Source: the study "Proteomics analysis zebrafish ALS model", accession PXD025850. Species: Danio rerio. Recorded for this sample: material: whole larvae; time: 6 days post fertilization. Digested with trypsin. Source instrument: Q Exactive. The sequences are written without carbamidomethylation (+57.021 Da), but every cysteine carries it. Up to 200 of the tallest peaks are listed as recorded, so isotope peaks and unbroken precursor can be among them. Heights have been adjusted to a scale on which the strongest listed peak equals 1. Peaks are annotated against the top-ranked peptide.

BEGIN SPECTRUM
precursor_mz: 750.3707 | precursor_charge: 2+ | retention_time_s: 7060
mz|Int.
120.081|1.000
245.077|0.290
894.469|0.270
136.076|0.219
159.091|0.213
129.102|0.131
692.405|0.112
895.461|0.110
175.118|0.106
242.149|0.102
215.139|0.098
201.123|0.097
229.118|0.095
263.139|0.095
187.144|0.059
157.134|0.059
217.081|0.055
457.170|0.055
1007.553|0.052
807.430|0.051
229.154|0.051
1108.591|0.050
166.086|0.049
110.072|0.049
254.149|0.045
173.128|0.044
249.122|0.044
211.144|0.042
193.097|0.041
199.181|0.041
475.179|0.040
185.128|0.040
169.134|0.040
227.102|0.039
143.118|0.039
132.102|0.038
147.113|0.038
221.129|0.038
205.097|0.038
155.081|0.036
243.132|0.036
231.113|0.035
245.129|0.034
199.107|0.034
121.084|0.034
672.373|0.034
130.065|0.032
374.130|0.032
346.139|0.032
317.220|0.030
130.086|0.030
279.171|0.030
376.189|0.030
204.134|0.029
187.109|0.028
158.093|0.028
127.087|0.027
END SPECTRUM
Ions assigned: 120.08 immonium F, 121.08 immonium F isotope, 158.09 y1-NH3, 173.13 int. LS-CO, 175.12 y1, 187.14 int. TL-CO, 201.12 int. LS, 215.14 int. TL, 217.08 a2, 221.13 int. FT-CO, 231.11 int. FT-H2O, 245.08 b2, 249.12 int. FT, 374.13 b3-H2O, 475.18 b4-H2O, 692.41 y6, 807.43 y7, 894.47 y8, 1007.55 y9, 1108.59 y10
Hits:
- EDFTLSDFISAVR 99%
Mods: none
Chemical formula: C67H102N16O23
Precursor error: -2.3 ppm
Bond coverage: 7 of 12
Protein match: Ubiquitin-like modifier-activating enzyme 6 (uba6, A0A8M9PY01)
Location: 934-946
Taxon: Danio rerio
Measured neutral mass: 1498.727 Da